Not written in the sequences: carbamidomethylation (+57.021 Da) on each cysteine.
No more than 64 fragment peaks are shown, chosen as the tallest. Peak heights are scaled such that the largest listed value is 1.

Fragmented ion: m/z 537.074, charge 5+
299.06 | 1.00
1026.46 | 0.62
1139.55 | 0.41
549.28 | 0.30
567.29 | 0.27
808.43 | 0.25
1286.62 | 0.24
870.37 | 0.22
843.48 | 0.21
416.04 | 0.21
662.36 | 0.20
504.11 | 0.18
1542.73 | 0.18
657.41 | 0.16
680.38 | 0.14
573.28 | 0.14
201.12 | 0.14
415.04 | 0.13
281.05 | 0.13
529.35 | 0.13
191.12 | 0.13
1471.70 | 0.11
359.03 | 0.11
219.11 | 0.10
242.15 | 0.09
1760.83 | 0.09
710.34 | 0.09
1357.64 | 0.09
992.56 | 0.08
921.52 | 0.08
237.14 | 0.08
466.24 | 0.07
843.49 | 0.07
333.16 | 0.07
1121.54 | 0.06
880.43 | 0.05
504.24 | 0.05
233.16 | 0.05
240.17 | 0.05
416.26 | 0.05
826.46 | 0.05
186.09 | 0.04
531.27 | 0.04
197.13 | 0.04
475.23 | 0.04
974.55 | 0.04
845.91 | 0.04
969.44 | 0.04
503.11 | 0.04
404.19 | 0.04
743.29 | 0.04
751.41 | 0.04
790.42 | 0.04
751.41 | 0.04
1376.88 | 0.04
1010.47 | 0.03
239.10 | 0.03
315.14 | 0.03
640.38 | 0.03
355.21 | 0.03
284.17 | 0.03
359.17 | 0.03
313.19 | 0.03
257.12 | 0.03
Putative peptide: VHSAATIAGIAFANAFLGVCHSMAHK (99%)
Mods: only the fixed ones
Calculated mass: 2680.3366 Da
Share of listed intensity explained: 57%
Bonds covered: 20 of 25
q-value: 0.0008
Measured neutral mass: 2680.334 Da
Order not shown by the fragments: V1-H2, S3-A5, S22-M23, H25-K26
Fragment annotation: y_9 = 1026.46; y_10 = 1139.55; b_6-H2O = 549.28; b_6 = 567.29; b_9 = 808.43; y_11 = 1286.62; y_7 = 870.37; b_7-H2O = 662.36; y_14 = 1542.73; b_7 = 680.38; y_5 = 573.28; int. AF-CO = 191.12; y_13 = 1471.70; int. AF = 219.11; int. IAG = 242.15; y_16 = 1760.83; y_6 = 710.34; y_12 = 1357.64; b_11 = 992.56; b_10 = 921.52; b_2 = 237.14; b_5 = 466.24; int. FAN = 333.16; y_10-H2O = 1121.54; int. AN = 186.09; y_8 = 969.44; int. AFAN = 404.19; b_8 = 751.41; b_9-H2O = 790.42; y_3 = 355.21; y_2 = 284.17; int. AGIA = 313.19; int. ANA = 257.12

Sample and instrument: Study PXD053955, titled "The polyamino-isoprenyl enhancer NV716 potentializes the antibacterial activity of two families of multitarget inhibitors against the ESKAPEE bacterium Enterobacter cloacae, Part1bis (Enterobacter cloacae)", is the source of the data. Source species: Enterobacter cloacae. Sample conditions: strain: ATCC 23355; material: cell lysate; extract: streptavidin enrichment of click-labelled proteins. Enzyme: trypsin. Source instrument: Q Exactive Plus. Note that fragments of known charge are reported as if singly charged.